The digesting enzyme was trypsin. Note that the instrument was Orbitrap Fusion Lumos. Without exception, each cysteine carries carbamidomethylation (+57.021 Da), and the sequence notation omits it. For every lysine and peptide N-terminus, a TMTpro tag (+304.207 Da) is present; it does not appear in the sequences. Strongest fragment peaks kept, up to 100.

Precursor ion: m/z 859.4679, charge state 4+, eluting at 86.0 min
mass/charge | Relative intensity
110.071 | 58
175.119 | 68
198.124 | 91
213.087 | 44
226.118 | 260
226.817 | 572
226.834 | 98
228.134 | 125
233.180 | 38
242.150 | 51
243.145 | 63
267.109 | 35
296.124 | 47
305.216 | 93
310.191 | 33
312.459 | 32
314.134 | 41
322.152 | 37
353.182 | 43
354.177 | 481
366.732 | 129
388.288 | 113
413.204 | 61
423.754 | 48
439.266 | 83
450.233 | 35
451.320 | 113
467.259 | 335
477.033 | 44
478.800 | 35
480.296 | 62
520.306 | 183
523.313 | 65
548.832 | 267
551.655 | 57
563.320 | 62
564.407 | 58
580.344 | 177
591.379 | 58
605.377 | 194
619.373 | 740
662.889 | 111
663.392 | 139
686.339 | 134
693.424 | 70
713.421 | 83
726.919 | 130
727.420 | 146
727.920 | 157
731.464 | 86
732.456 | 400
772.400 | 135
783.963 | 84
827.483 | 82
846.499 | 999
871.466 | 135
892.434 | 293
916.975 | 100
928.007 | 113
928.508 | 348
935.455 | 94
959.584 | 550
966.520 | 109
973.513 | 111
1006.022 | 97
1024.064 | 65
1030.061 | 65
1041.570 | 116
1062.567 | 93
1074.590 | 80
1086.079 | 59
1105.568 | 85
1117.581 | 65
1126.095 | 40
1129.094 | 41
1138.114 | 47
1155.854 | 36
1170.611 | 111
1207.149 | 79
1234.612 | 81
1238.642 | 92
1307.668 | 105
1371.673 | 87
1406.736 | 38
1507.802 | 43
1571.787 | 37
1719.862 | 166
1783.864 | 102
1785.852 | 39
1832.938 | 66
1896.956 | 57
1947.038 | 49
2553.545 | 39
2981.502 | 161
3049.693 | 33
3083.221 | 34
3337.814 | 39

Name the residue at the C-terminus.
R (arginine).

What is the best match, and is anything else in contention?
1. GGTVLNIPQQLILPDTVHEGIVINSAEM[Oxidation]R, probability 0.99

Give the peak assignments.
110.071 H immonium, 175.119 y1+, 296.124 internal PDT-H2O, 305.216 cleaved tag, 314.134 internal PDT, 322.152 y2+, 354.177 internal PQQ, 413.204 internal PDTV, 467.259 internal IPQQ, 520.306 b3+, 580.344 internal PQQLI, 591.379 a4+, 619.373 b4+, 686.339 y12++, 693.424 internal PQQLIL, 732.456 b5+, 772.400 y7-CH4SO+, 846.499 b6+, 871.466 y8-CH4SO+, 892.434 y16++, 935.455 y8+, 959.584 b7+, 1041.570 y10-CH4SO+, 1105.568 y10+, 1117.581 y20-NH3++, 1126.095 y20++, 1170.611 y11-CH4SO+, 1234.612 y11+, 1238.642 y22++, 1307.668 y12-CH4SO+, 1371.673 y12+, 1406.736 y13-CH4SO+, 1571.787 y14+, 1719.862 y16-CH4SO+, 1783.864 y16+, 1832.938 y17-CH4SO+, 1896.956 y17+

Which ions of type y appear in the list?
y1, y2, y8, y10, y11, y12, y14, y16, y17, y20 and y22.